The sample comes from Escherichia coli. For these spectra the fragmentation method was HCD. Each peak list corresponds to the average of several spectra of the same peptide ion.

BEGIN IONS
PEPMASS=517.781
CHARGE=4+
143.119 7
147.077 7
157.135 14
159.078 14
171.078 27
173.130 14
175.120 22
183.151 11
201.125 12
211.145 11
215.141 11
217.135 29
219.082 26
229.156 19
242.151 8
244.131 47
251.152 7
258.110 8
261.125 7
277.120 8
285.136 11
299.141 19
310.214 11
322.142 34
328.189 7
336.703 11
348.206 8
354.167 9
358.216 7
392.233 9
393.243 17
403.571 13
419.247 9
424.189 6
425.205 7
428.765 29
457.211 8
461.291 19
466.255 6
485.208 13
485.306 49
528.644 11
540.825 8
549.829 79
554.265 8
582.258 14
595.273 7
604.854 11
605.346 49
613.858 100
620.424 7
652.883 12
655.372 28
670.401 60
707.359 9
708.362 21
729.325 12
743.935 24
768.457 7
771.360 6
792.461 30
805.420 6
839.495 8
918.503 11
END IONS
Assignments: b2 159.078, y1 175.120, int(LP-28) 183.151, int(LP) 211.145, int(LQ) 242.151, int(QE) 258.110, int(YP) 261.125, b3 322.142, y5-17^2 328.189, y5^2 336.703, int(PFL) 358.216, y6^2 393.243, y3 419.247, int(YYP) 424.189, y7^2 428.765, a4 457.211, b4 485.208, y8^2 485.306, y13^3 528.644, y9-18^2 540.825, y9^2 549.829, a5 554.265, b5 582.258, y10-18^2 604.854, y10-17^2 605.346, y10^2 613.858, y5-17 655.372, y11^2 670.401, b6 729.325, y12^2 743.935, y6-17 768.457, y13^2 792.461, y7-17 839.495
Peptide matches:
1. SAYYPFLQELALPRPFR (0.99)
Theoretical neutral mass: 2067.0942 Da; Cleavages seen: 13 of 16; Order taken from the database: S1-A2, P13-R14, P15-F16